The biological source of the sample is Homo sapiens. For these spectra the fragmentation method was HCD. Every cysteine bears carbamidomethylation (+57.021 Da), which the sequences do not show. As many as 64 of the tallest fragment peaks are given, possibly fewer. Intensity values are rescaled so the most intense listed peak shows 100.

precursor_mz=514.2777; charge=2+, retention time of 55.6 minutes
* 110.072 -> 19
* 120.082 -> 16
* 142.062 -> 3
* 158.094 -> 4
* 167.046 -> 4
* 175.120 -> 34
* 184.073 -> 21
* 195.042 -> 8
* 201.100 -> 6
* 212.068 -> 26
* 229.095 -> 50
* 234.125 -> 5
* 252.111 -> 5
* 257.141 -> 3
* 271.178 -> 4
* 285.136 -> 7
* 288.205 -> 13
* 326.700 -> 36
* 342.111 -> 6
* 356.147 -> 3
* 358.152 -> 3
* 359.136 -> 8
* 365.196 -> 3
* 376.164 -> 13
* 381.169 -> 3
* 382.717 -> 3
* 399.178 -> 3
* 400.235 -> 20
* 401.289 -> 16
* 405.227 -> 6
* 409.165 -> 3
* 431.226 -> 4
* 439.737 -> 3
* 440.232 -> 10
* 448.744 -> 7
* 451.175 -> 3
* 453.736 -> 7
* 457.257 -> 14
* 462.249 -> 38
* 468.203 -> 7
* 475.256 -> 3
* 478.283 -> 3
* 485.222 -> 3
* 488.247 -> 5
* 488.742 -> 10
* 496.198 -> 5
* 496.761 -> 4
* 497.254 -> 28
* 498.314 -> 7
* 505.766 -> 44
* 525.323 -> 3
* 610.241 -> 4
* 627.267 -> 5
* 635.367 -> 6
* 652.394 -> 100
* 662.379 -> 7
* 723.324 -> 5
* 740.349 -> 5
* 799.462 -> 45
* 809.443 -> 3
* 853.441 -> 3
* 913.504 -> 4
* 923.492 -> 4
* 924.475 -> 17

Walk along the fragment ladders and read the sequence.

Precursor m/z 514.2777, charge 2+, neutral mass 1026.541 Da.

y ladder, read from the C-terminal end, beginning with water plus a proton (19.018):
y1 175.120: +156.102 = R
y2 288.205: +113.085 = L/I
y3 401.289: +113.084 = L/I
y5 652.394: +251.105 = a gap, perhaps H + N
y6 799.462: +147.068 = F
y7 913.504: +114.042 = N
Remaining mass between the last y ion and MH+: 114.04 = N

b-ion ladder, read starting at the N-terminus, from a single proton (1.007):
b2 229.095: +228.088 = a gap, perhaps M + P, or N + N
b3 376.164: +147.069 = F
b5 627.267: +251.103 = a gap, perhaps H + N
b6 740.349: +113.082 = L/I
b7 853.441: +113.092 = L/I
What remains between the final b ion and the whole peptide (MH+, less water)? 156.10 = R

Together the steps give NNF{251.103}LLR, with each open stretch written as its mass. L = Leu or Ile.

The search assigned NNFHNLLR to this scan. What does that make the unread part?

- HN: calculated 251.102, observed 251.103
The whole peptide comes to 1026.536 Da, against 1026.541 measured.

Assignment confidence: 99%
Peak labels: H immonium 110.072; F immonium 120.082; y1-NH3 158.094; y1 175.120; a2 201.100; b2-NH3 212.068; b2 229.095; internal HN 252.111; internal FH-CO 257.141; y2-NH3 271.178; internal FH 285.136; y2 288.205; y5 2+ 326.700; b3-H2O 358.152; b3-NH3 359.136; internal HNL 365.196; b3 376.164; internal NFH 399.178; y6 2+ 400.235; y3 401.289; y7-NH3 2+ 448.744; y7 2+ 457.257; internal HNLL 478.283; b4-NH3 496.198; precursor-NH3 2+ 505.766; b5-NH3 610.241; b5 627.267; y5-NH3 635.367; y5 652.394; b6-NH3 723.324; b6 740.349; y6 799.462; b7 853.441; y7 913.504